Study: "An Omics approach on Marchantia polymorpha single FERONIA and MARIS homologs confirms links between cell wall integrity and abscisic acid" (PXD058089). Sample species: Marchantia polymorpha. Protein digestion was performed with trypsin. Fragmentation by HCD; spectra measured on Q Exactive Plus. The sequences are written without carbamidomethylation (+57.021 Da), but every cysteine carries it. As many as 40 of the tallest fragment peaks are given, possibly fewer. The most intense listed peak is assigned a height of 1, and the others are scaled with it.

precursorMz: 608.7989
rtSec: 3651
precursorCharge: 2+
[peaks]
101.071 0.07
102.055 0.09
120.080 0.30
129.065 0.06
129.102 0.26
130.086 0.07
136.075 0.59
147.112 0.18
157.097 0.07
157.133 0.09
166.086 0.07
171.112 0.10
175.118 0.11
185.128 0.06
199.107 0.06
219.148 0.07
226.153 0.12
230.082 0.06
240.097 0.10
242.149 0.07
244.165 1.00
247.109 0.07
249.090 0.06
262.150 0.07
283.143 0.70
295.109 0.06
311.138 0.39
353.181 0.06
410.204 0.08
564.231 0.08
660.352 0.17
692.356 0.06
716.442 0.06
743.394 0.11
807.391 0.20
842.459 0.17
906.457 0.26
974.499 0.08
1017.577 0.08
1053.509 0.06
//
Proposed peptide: YFVM(ox)TLSDPK, 99%
Modified residues: oxidation on M4
Chemical formula: C56H85N11O17S
Monoisotopic mass: 1215.5846 Da
Share of listed intensity explained: 74%
Cleavages seen: 5 of 9
Fragment assignments:
| m/z | ion |
|---|---|
| 244.165 | y2 |
| 283.143 | a2 |
| 136.075 | Imm-Y |
| 311.138 | b2 |
| 120.080 | Imm-F |
| 906.457 | y8 |
| 129.102 | y1-H2O |
| 807.391 | y7 |
| 147.112 | y1 |
| 660.352 | y6 |
| 842.459 | y8-CH4SO |
| 226.153 | y2-H2O |
| 743.394 | y7-CH4SO |
| 410.204 | b3 |
| 247.109 | int(VM(ox)) |
| 130.086 | y1-NH3 |
| 249.090 | int(M(ox)T) |